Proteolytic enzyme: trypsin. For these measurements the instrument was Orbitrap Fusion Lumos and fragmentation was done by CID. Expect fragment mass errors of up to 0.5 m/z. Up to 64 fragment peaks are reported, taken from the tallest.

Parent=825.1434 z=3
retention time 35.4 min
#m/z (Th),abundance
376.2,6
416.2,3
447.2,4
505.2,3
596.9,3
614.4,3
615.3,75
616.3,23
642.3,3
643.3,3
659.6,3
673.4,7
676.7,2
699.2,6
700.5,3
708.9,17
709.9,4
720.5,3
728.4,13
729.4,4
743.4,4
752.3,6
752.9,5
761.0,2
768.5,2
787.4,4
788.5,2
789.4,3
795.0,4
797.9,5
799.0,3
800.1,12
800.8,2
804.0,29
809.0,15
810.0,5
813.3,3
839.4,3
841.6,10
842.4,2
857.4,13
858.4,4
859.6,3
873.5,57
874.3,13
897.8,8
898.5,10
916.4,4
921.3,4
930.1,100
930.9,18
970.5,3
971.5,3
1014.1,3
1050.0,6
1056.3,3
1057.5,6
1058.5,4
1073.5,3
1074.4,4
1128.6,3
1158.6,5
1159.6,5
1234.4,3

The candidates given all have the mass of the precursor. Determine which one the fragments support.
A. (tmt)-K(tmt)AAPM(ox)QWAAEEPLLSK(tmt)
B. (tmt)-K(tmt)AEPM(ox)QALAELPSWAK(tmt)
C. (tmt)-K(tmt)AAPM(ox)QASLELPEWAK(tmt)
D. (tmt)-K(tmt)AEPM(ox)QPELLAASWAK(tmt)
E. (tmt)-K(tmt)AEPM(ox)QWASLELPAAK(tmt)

(E)
Matched b and y ions by option: 3 for A, 11 for B, 7 for C, 10 for D and 19 for E.

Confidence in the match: 0.99
Fragment matches: 376.2 y1+; 447.2 y2+; 615.3 y4+; 616.3 y4+ M+1; 708.9 b8++; 728.4 y5+; 729.4 y5+ M+1; 787.4 b3+; 788.5 b3+ M+1; 800.1 b10-H2O++; 809.0 b10++; 857.4 y6+; 858.4 y6+ M+1; 873.5 b11++; 930.1 b12++; 970.5 y7+; 1014.1 b14++; 1057.5 y8+; 1058.5 y8+ M+1; 1128.6 y9+; 1159.6 b6+